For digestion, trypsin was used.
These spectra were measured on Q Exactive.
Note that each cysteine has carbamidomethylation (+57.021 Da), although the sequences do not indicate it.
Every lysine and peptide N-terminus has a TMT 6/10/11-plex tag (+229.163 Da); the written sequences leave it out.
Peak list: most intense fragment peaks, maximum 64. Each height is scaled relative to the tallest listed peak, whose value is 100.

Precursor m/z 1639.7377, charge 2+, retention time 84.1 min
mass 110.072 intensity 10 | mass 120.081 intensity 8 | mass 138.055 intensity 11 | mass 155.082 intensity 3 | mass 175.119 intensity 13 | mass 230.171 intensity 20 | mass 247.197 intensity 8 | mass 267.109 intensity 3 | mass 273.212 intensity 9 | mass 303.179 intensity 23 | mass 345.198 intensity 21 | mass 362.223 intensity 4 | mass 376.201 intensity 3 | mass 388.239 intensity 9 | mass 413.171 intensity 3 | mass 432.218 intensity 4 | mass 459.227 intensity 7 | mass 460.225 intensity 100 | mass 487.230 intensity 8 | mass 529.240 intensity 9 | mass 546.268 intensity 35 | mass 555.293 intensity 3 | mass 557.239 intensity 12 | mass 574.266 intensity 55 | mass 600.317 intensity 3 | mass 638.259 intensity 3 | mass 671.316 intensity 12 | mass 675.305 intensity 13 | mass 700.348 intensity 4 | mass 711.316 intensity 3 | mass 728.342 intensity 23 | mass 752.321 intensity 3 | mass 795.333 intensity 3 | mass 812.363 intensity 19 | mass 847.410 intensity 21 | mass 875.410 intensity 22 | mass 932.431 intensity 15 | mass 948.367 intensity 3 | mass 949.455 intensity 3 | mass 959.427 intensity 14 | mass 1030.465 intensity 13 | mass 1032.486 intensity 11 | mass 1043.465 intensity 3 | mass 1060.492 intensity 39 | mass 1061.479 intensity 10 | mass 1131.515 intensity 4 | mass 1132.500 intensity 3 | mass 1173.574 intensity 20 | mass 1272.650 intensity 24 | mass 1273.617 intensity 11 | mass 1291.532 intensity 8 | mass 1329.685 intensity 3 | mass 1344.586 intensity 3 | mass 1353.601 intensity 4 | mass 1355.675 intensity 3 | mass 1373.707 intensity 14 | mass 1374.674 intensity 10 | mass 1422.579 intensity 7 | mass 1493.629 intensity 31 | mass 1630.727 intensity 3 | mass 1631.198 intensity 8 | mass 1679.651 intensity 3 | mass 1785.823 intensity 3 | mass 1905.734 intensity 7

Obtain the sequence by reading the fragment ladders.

The uncharged mass of the precursor at m/z 1639.7377 (2+) is 3277.461 Da.

y ladder as read from the C-terminus, with water plus a proton (19.018) as the base:
y1 175.119: +156.101 = R
y2 303.179: +128.060 = Q
y3 432.218: +129.039 = E
y4 546.268: +114.050 = N
y5 675.305: +129.037 = E
y6 812.363: +137.058 = H
y7 959.427: +147.064 = F
y8 1030.465: +71.038 = A
y9 1131.515: +101.050 = T
y10 1291.532: +160.017 = C(+57.02)
y11 1422.579: +131.047 = M
y12 1493.629: +71.050 = A
The last y ion falls 1784.84 short of MH+, which corresponds to a stretch that the mass alone does not identify

Series: b; read from: N-terminus; start: a proton (1.007):
b1 345.198: +344.191 = D with the terminal +229.16
b2 460.225: +115.027 = D
b3 574.266: +114.041 = N
b4 671.316: +97.050 = P
b5 728.342: +57.026 = G
b6 875.410: +147.068 = F
b7 932.431: +57.021 = G
b8 1060.492: +128.061 = Q
b9 1173.574: +113.082 = L/I
b10 1272.650: +99.076 = V
b11 1373.707: +101.057 = T

b 1373.707 plus y 1493.629 differs from the neutral mass plus two protons by 412.14 = a stretch that the mass alone does not identify

Sequence with mass gaps: DDNPGFGQLVT<412.14>AMCTAFHENEQR. L is written for L/I.

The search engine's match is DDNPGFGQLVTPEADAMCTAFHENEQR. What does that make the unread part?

PEAD accounts for the 412.14 gap (calc. 412.159).
Its calculated mass is 3277.461 Da, and the precursor gives 3277.461.

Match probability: 0.99
Fragment ions:
* 110.072 = imm. H
* 120.081 = imm. F
* 155.082 = int PG
* 175.119 = y1
* 230.171 = tag ion
* 267.109 = int HE
* 303.179 = y2
* 345.198 = b1
* 432.218 = y3
* 460.225 = b2
* 487.230 = int PGFGQ
* 529.240 = y4-NH3
* 546.268 = y4
* 557.239 = b3-NH3
* 574.266 = b3
* 600.317 = int PGFGQL
* 671.316 = b4
* 675.305 = y5
* 700.348 = a5
* 711.316 = b5-NH3
* 728.342 = b5
* 795.333 = y6-NH3
* 812.363 = y6
* 847.410 = a6
* 875.410 = b6
* 932.431 = b7
* 959.427 = y7
* 1030.465 = y8
* 1043.465 = b8-NH3
* 1060.492 = b8
* 1131.515 = y9
* 1173.574 = b9
* 1272.650 = b10
* 1291.532 = y10
* 1344.586 = y24-NH3++
* 1355.675 = b11-H2O
* 1373.707 = b11
* 1422.579 = y11
* 1493.629 = y12
* 1630.727 = precursor-H2O++
* 1785.823 = b15